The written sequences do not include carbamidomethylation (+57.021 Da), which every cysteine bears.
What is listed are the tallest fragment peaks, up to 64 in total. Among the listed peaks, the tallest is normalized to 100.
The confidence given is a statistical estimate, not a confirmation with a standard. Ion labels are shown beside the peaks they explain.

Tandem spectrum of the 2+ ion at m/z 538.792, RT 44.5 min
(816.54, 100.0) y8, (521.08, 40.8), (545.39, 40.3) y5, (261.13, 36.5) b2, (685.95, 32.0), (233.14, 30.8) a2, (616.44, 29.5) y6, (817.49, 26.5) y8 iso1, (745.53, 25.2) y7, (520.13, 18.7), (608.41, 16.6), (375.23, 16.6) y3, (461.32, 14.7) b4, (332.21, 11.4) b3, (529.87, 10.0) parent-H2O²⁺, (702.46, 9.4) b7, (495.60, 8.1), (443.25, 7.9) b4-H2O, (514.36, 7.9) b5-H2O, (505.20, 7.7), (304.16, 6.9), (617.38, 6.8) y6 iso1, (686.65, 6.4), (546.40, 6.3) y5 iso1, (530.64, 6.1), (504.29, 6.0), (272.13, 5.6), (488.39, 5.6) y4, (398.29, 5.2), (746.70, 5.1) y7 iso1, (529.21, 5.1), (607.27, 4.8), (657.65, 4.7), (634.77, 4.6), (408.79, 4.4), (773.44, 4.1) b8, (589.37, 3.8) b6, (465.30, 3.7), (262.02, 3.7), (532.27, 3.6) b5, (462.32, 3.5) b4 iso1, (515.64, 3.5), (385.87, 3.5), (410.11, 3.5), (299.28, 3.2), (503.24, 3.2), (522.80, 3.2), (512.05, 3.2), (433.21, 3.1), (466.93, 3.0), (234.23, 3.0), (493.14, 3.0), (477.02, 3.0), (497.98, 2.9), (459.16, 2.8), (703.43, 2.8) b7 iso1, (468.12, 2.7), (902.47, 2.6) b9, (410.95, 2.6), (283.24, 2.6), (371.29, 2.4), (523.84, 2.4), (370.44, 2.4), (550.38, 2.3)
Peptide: FLAEAGLAER
Est. probability: 99%
Modifications: none
Formula: C48H77N13O15
Theoretical neutral mass: 1075.5662 Da
Explained intensity: 62%
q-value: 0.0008
Order not fixed by the main ion series: F1-L2

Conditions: The protease here was trypsin. Data acquired on LTQ Orbitrap Elite. The fragment scans are low resolution (about ±0.5 m/z).